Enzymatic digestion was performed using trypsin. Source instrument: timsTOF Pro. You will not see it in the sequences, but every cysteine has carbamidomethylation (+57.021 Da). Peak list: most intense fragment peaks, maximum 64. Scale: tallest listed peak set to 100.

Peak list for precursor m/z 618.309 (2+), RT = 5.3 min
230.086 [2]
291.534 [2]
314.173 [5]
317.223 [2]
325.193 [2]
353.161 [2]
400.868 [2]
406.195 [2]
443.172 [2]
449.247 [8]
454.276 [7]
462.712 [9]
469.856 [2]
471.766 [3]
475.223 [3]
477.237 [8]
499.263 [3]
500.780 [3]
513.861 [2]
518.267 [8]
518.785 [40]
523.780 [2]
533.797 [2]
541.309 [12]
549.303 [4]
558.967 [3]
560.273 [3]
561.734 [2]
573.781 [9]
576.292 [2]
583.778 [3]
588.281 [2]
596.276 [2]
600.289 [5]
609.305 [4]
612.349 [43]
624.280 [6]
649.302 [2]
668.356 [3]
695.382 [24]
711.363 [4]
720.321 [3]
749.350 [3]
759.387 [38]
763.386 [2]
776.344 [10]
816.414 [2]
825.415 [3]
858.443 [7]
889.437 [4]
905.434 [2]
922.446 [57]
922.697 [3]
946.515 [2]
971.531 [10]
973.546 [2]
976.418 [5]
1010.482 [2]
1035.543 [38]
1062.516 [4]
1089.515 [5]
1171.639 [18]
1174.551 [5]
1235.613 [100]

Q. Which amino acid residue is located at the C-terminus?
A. K, lysine.

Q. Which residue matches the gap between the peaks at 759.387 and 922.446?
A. A residue mass of 163.063, that of tyrosine (Y), matches the observed gap of 163.059.

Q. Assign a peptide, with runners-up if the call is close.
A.
1) AELYM[Oxidation]ASHGIK - firm

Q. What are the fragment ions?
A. {"b3": 314.173, "y3": 317.223, "int. ASHG": 353.161, "int. M[Oxidation]ASH": 443.172, "y4": 454.276, "b4": 477.237, "y9++": 518.267, "y5": 541.309, "b5-CH4SO": 560.273, "y10-H2O++": 573.781, "a5": 596.276, "precursor-H2O++": 609.305, "y6": 612.349, "b5": 624.280, "y7": 759.387, "y8-NH3": 905.434, "y8": 922.446, "y9-CH4SO": 971.531, "b9": 976.418, "y9": 1035.543, "b10": 1089.515, "precursor": 1235.613}

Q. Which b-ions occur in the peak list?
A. b3, b4, b5, b9 and b10.

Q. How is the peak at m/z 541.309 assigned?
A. m/z 541.309 is assigned as y5, that is, the last 5 residues (SHGIK), charge 1+.

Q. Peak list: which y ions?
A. y3, y4, y5, y6, y7, y8 and y9.